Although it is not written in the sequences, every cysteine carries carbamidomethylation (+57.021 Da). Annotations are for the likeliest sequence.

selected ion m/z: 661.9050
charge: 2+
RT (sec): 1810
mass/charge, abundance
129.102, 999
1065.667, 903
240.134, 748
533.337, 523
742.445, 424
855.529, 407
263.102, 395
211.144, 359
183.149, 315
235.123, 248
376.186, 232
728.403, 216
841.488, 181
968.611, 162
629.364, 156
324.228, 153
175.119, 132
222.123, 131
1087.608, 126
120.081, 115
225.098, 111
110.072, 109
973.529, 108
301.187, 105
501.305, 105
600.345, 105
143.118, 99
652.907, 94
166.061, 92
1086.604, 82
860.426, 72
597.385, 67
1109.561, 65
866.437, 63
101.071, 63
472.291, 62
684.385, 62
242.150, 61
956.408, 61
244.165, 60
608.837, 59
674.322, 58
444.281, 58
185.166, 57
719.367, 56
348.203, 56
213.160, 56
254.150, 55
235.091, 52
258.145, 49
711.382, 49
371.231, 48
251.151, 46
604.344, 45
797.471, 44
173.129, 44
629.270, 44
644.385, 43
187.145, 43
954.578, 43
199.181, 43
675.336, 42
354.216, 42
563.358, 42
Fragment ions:
imm(Q)	101.071
y(1)-18	129.102
b(2)-18	240.134
y(2)	244.165
b(2)	258.145
y(3)	301.187
int. PLI	324.228
y(5)	501.305
y(10)^2	533.337
b(5)-18	563.358
y(11)^2	597.385
y(6)	629.364
p-18^2	652.907
y(7)	742.445
y(8)	855.529
y(9)	968.611
y(10)	1065.667
Matches:
1. EKPLILQSLGPK [0.99]
PTMs: none; Elemental formula: C61H107N15O17; Monoisotopic mass: 1321.7969 Da; Precursor error: -1.1 ppm; Cleavages seen: 9 of 11; Source protein: CD2-associated protein (CD2AP, Q9Y5K6); Species: Homo sapiens; Order taken from the database: S8-L9, P11-K12

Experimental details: Taxon: Homo sapiens. Recorded for this sample: run type: fraction series; strain: MHCC97H; material: cells; health: hepatocellular carcinoma; method: Q Exactive, data-dependent LC-MS/MS; fraction: fraction 12. Fragmentation | HCD.